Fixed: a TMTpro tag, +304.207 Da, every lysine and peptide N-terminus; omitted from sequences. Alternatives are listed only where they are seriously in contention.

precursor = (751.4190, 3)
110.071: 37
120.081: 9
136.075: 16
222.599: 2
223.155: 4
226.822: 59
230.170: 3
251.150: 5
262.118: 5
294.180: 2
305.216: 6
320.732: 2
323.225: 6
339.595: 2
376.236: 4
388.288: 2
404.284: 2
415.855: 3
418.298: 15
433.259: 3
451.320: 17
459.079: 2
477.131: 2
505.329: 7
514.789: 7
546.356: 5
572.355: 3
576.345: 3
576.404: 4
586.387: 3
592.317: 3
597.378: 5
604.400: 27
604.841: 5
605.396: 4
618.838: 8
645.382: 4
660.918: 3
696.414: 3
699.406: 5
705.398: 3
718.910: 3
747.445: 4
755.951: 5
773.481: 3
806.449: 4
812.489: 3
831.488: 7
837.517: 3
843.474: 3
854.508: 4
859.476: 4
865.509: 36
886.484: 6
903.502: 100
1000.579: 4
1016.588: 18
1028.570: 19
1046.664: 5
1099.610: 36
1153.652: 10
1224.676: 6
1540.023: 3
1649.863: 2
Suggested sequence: LSVFNYAHLPTIFAAQR
Est. probability: 80%
Lower-ranked matches: LSVFNYAHLPTLFAAQR (20%)
The I/L forms fit the peaks equally well.
Observed mass: 2251.235 Da
Fragment annotation, taking the likeliest candidate: 110.071 imm. H; 120.081 imm. F; 136.075 imm. Y; 223.155 internal-HL-CO; 251.150 internal-HL; 262.118 internal-FN; 305.216 cleaved tag; 418.298 b1; 505.329 b2; 576.404 a3; 586.387 b3-H2O; 592.317 y5; 604.400 b3; 618.838 b8(2+); 705.398 y6; 806.449 y7; 837.517 a5; 865.509 b5; 886.484 y8-NH3; 903.502 y8; 1000.579 a6; 1016.588 y9; 1028.570 b6; 1099.610 b7; 1153.652 y10; 1224.676 y11

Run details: The digesting enzyme was trypsin. Mass spectrometer used: Orbitrap Fusion Lumos.